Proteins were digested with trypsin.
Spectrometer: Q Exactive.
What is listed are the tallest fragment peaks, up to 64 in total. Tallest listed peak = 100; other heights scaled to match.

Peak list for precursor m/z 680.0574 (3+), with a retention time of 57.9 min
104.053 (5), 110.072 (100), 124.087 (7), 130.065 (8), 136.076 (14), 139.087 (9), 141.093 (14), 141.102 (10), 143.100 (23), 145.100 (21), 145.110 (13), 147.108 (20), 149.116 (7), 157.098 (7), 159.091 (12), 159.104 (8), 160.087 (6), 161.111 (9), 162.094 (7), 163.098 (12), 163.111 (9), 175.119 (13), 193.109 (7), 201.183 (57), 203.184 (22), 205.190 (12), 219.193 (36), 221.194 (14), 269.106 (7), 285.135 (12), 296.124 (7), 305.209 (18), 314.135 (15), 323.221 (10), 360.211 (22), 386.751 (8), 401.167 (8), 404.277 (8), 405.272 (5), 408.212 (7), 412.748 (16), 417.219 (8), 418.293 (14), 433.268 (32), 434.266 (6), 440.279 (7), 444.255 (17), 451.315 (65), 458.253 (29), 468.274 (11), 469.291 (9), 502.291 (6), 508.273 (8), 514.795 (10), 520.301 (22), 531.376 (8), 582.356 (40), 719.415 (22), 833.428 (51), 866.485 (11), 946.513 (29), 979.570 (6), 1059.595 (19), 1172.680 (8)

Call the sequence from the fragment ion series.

Converting the precursor at m/z 680.0574 (3+) to neutral mass gives 2037.150 Da.

y fragments, read from the C-terminus, starting with one water and one proton (19.018):
y1 451.315: +432.297 = K(+304.21)
y2 582.356: +131.041 = M
y3 719.415: +137.059 = H
y4 866.485: +147.070 = F
y5 979.570: +113.085 = L/I
Difference between MH+ and the last y ion: 1058.59 = an open gap

b-ion ladder, read starting at the N-terminus, from a single proton (1.007):
b1 433.268: +432.261 = Q with the terminal +304.21
b2 520.301: +87.033 = S
b 833.428: +313.127 = an open gap
b 946.513: +113.085 = L/I
b 1059.595: +113.082 = L/I
b 1172.680: +113.085 = L/I

From these steps alone: [iTRAQ8plex]-QS<gap 313.127>LLLFHMK[iTRAQ8plex]. Any L could be I.

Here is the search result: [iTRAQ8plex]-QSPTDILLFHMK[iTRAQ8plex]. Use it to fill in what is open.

The gap of 313.127 is PTD, calculated 313.127.
Whole peptide: calculated 2037.154 Da, measured 2037.150.

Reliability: 99%
Peak annotations: Imm-M at 104.053; Imm-H at 110.072; int. HM at 269.106; int. FH at 285.135; int. PTD-H2O at 296.124; whole tag at 305.209; int. PTD at 314.135; y3++ at 360.211; int. SPTD at 401.167; a1 at 405.272; b1 at 433.268; y1 at 451.315; b2-H2O at 502.291; b2 at 520.301; y2 at 582.356; y3 at 719.415; b5 at 833.428; y4 at 866.485; b6 at 946.513; y5 at 979.570; b7 at 1059.595; b8 at 1172.680